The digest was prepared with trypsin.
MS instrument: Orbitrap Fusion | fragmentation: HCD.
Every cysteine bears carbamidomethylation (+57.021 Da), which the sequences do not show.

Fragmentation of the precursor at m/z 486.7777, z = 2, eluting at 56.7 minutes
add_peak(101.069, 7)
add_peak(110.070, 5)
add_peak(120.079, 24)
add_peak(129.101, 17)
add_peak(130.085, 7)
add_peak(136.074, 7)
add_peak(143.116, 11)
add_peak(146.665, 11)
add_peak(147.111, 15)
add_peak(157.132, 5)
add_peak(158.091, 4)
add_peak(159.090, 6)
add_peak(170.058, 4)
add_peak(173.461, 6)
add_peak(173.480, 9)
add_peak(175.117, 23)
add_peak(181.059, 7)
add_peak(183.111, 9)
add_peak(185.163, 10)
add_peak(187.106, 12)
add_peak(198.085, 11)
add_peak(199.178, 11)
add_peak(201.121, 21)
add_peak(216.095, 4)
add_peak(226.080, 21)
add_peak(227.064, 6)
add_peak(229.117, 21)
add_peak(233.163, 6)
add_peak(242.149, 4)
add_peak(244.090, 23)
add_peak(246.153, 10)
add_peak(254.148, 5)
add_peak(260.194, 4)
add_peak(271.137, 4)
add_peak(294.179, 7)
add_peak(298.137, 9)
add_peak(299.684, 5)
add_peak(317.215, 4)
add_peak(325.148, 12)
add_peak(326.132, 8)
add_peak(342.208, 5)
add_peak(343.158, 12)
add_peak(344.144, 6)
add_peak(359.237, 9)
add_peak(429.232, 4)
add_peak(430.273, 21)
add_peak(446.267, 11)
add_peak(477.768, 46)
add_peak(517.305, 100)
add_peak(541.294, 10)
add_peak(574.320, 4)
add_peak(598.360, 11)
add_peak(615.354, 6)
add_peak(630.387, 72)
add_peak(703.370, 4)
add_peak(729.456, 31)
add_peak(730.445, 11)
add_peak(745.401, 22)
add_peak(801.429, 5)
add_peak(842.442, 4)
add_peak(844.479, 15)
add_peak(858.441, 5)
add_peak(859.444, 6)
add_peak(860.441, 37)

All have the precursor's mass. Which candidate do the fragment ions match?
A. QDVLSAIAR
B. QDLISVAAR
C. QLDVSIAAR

Chosen: A (QDVLSAIAR). How many b and y ions does each candidate match? 10 for A, 5 for B and 6 for C.

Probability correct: 99%
Marked peaks: 101.069 a1; 158.091 y1-NH3; 175.117 y1; 183.111 LS-H2O internal; 201.121 LS internal; 216.095 a2; 226.080 b2-H2O; 227.064 b2-NH3; 244.090 b2; 246.153 y2; 325.148 b3-H2O; 326.132 b3-NH3; 342.208 y3-NH3; 343.158 b3; 359.237 y3; 430.273 y4; 477.768 prec-H2O 2+; 517.305 y5; 630.387 y6; 729.456 y7; 844.479 y8